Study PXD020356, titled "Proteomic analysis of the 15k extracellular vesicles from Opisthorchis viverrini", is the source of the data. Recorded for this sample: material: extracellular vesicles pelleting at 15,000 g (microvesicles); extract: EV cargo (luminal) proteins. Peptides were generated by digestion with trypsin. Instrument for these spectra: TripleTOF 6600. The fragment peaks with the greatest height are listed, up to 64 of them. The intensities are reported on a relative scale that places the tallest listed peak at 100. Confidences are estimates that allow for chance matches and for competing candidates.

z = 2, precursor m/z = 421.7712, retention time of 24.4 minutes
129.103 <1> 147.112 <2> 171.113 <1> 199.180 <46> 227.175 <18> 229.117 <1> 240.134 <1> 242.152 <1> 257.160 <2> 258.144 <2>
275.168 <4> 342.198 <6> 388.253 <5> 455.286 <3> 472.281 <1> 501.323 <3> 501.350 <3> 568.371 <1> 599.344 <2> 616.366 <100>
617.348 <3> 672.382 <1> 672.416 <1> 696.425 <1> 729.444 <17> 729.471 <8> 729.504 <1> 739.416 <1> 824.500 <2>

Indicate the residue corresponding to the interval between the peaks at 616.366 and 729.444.
The observed gap, 113.078, agrees with the residue mass of leucine or isoleucine (L/I), 113.084.

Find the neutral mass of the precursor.
Multiplying (m/z − 1.00728) by 2 gives a neutral mass of 841.528 Da.

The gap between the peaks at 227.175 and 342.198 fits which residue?
They sit 115.023 apart, and that matches aspartate (D) (residue mass 115.027).

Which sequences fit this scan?
LIDLIQK - high, 99%

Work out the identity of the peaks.
- 147.112: y1
- 275.168: y2
- 388.253: y3
- 616.366: y5
- 729.444: y6
- 227.175: b2
- 342.198: b3
- 455.286: b4
- 568.371: b5
- 696.425: b6
- 257.160: y2-H2O
- 258.144: y2-NH3
- 599.344: y5-NH3
- 199.180: a2
- 229.117: ID internal